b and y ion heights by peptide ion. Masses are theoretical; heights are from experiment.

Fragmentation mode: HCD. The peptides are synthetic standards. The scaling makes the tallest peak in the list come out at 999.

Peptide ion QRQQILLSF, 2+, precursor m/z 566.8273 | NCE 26
166.086  487 (y1)
253.118  911 (y2)
271.146  29 (b4^2)
327.688  188 (b5^2)
366.202  136 (y3)
384.230  488 (b6^2)
440.772  294 (b7^2)
479.286  59 (y4)
484.288  213 (b8^2)
541.284  92 (b4)
654.368  462 (b5)
767.452  744 (b6)
880.536  999 (b7)
967.568  198 (b8)

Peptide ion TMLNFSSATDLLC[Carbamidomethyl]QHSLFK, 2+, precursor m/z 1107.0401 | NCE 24
147.113  348 (y1)
233.095  382 (b2)
294.181  457 (y2)
494.297  509 (y4)
607.291  266 (b5)
631.356  560 (y5)
759.415  344 (y6)
919.445  704 (y7)
934.454  375 (y16^2)
990.996  923 (y17^2)
1032.530  725 (y8)
1145.614  706 (y9)
1260.641  582 (y10)
1361.688  918 (y11)
1432.725  385 (y12)
1519.757  999 (y13)
1606.789  883 (y14)
1753.858  454 (y15)

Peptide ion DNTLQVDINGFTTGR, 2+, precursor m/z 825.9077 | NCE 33
175.119  50 (y1)
230.077  423 (b2)
232.140  87 (y2)
331.125  643 (b3)
333.188  95 (y3)
434.236  189 (y4)
444.209  157 (b4)
572.267  67 (b5)
581.304  62 (y5)
604.307  20 (y11^2)
638.326  220 (y6)
671.336  59 (b6)
752.369  443 (y7)
786.363  18 (b7)
865.453  446 (y8)
980.480  999 (y9)
1079.548  913 (y10)
1207.607  832 (y11)
1217.580  13 (b11)
1320.691  169 (y12)
1421.738  36 (y13)